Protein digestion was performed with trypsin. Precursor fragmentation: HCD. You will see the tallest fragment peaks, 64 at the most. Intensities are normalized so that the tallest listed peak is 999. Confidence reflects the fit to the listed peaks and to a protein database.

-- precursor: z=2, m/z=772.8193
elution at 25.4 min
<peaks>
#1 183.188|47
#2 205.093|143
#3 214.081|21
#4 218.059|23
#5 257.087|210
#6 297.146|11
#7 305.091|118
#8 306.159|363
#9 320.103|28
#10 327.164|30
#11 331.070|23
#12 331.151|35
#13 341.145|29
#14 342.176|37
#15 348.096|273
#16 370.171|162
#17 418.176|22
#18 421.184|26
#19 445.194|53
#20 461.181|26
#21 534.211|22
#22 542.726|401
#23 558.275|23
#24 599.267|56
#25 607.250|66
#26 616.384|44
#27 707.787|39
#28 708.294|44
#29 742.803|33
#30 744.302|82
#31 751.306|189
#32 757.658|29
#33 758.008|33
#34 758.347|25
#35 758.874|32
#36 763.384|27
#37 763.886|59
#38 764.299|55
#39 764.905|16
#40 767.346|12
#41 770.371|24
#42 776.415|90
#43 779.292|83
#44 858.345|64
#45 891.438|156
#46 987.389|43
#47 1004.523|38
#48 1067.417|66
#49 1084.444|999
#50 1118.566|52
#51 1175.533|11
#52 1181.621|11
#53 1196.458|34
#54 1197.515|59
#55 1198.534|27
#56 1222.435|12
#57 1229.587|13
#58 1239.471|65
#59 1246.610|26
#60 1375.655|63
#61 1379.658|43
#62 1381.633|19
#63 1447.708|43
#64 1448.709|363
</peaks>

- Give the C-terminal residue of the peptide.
  Arginine (R)

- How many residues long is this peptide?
  Residues: 13.

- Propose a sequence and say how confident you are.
  [Carbamyl]-SGC[Carbamidomethyl]IPENHGEDMR
Confidence in the match: highly likely
Close rivals: none in contention

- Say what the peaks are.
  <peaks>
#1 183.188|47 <unknown>
#2 205.093|143 <unknown>
#3 214.081|21 <unknown>
#4 218.059|23 <GC[Carbamidomethyl] internal>
#5 257.087|210 <unknown>
#6 297.146|11 <unknown>
#7 305.091|118 <unknown>
#8 306.159|363 <y2+>
#9 320.103|28 <a3+>
#10 327.164|30 <unknown>
#11 331.070|23 <unknown>
#12 331.151|35 <unknown>
#13 341.145|29 <PEN internal>
#14 342.176|37 <unknown>
#15 348.096|273 <b3+>
#16 370.171|162 <unknown>
#17 418.176|22 <unknown>
#18 421.184|26 <y3+>
#19 445.194|53 <unknown>
#20 461.181|26 <b4+>
#21 534.211|22 <y9-NH3++>
#22 542.726|401 <y9++>
#23 558.275|23 <unknown>
#24 599.267|56 <y10++>
#25 607.250|66 <y5+>
#26 616.384|44 <unknown>
#27 707.787|39 <y12++>
#28 708.294|44 <y12++ isotope>
#29 742.803|33 <unknown>
#30 744.302|82 <y6+>
#31 751.306|189 <unknown>
#32 757.658|29 <unknown>
#33 758.008|33 <unknown>
#34 758.347|25 <unknown>
#35 758.874|32 <unknown>
#36 763.384|27 <unknown>
#37 763.886|59 <unknown>
#38 764.299|55 <parent-NH3++>
#39 764.905|16 <unknown>
#40 767.346|12 <unknown>
#41 770.371|24 <unknown>
#42 776.415|90 <unknown>
#43 779.292|83 <unknown>
#44 858.345|64 <y7+>
#45 891.438|156 <unknown>
#46 987.389|43 <y8+>
#47 1004.523|38 <unknown>
#48 1067.417|66 <y9-NH3+>
#49 1084.444|999 <y9+>
#50 1118.566|52 <unknown>
#51 1175.533|11 <unknown>
#52 1181.621|11 <unknown>
#53 1196.458|34 <unknown>
#54 1197.515|59 <y10+>
#55 1198.534|27 <unknown>
#56 1222.435|12 <b11-NH3+>
#57 1229.587|13 <unknown>
#58 1239.471|65 <b11+>
#59 1246.610|26 <unknown>
#60 1375.655|63 <unknown>
#61 1379.658|43 <unknown>
#62 1381.633|19 <unknown>
#63 1447.708|43 <unknown>
#64 1448.709|363 <unknown>
</peaks>

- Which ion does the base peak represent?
  m/z 1084.444 represents y9+, namely the last 9 residues (PENHGEDMR), charge 1+.

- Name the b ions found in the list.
  b3, b4 and b11.